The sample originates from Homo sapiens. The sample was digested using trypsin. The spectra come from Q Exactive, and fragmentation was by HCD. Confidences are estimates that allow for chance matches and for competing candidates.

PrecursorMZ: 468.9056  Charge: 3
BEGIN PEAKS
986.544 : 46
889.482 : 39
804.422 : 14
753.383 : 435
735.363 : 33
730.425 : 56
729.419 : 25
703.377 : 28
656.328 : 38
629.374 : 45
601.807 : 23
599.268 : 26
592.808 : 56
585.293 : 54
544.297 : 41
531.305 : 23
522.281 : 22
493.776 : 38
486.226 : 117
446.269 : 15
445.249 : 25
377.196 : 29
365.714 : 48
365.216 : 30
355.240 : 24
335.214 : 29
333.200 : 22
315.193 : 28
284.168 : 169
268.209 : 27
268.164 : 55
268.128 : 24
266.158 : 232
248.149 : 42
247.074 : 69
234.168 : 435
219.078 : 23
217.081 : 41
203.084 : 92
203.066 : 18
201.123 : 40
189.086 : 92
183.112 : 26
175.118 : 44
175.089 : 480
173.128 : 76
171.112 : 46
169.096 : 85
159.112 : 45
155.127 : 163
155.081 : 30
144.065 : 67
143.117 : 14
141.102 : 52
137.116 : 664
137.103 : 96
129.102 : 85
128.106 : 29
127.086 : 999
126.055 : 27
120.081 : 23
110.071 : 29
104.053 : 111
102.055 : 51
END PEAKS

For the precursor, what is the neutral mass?
That works out to 1403.695 Da: (m/z − 1.00728) × 3.

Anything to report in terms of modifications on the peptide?
Yes, it is modified: a heavy SILAC label on K6 and a heavy SILAC label on K13.

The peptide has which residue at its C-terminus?
It is lysine (K).

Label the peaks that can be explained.
y1 = 155.127, y2 = 284.168, y4 = 486.226, y5 = 585.293, y6 = 656.328, y7 = 753.383, y7²⁺ = 377.196, y8 = 889.482, y8²⁺ = 445.249, y9 = 986.544, y9²⁺ = 493.776, y10²⁺ = 544.297, y11²⁺ = 601.807, b2 = 203.084, y1-H2O = 137.116, y2-H2O = 266.158, y7-H2O = 735.363, y11-H2O²⁺ = 592.808, a2 = 175.089, internal PAV = 268.164, internal TPK(+8) = 335.214, internal PAVSDE = 599.268, E immonium = 102.055, M immonium = 104.053

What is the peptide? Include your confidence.
AMDTPK(+8)PAVSDEK(+8) 0.99

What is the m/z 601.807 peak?
What appears at m/z 601.807 is y11²⁺, namely the last 11 residues (DTPKPAVSDEK), charge 2+.